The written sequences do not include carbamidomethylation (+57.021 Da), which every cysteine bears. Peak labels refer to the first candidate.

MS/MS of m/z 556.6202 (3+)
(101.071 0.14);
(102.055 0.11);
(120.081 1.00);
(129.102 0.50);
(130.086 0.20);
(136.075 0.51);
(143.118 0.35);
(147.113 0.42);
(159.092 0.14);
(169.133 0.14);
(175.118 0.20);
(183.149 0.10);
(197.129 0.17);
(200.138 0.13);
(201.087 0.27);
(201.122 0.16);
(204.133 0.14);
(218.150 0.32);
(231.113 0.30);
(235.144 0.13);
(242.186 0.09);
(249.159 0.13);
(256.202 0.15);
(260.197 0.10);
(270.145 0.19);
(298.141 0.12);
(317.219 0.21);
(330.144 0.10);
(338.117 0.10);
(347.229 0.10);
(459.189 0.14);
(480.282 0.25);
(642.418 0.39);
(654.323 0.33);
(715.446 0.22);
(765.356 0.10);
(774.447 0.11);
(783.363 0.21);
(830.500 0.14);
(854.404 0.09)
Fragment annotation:
y1: 147.11
y2: 260.20
y3: 347.23
y6: 642.42
y1-H2O: 129.10
y1-NH3: 130.09
y2-H2O: 242.19
Imm-Q: 101.07
Imm-F: 120.08
Imm-Y: 136.08
ID: GPTYTACQFPVVSLK
Match confidence: probable, 90%
Chemical formula: C76H118N18O22S | Precursor error: -0.1 ppm | Neutral mass: 1666.839 Da

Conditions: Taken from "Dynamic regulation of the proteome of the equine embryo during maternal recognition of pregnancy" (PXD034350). Sample: Equus caballus. The sample was digested using trypsin. Acquisition details: instrument Q Exactive HF, fragmentation HCD.